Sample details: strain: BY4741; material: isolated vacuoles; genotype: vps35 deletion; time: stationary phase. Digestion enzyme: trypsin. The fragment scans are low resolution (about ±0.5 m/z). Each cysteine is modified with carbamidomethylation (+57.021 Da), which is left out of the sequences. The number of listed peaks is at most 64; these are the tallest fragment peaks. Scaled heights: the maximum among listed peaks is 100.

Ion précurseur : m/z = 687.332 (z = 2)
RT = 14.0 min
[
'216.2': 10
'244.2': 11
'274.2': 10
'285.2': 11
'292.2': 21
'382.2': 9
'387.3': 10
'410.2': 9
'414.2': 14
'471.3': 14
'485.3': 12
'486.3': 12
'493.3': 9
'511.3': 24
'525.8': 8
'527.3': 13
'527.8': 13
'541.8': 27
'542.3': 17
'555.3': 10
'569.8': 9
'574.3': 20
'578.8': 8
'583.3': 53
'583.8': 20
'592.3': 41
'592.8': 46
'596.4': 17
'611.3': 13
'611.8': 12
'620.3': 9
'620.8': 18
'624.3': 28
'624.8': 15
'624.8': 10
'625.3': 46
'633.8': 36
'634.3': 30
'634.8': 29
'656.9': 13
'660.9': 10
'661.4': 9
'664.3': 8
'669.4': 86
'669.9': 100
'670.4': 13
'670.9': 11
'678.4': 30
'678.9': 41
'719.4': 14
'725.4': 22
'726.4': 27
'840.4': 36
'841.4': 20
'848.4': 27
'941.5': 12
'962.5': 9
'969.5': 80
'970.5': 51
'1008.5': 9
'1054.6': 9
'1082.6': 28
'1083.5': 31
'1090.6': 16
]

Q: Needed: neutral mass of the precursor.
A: Result 1372.649 Da; calc: (m/z − 1.00728) × 2.

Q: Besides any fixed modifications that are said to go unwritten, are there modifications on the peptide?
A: No, nothing to report.

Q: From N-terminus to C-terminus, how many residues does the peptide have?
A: It has 13 residues.

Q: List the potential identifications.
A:
1. SANHTLTDELTTA [0.99]

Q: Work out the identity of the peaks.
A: 292.2 y3, 410.2 b4, 511.3 b5, 624.3 b6, 725.4 b7, 840.4 b8, 969.5 b9, 1082.6 b10, 592.3 b11(2+), 274.2 y3-H2O, 387.3 y4-H2O, 493.3 b5-H2O, 382.2 a4, 596.4 a6, 941.5 a9, 1054.6 a10, 678.4 parent-H2O(2+), 841.4 b8 M+1, 970.5 b9 M+1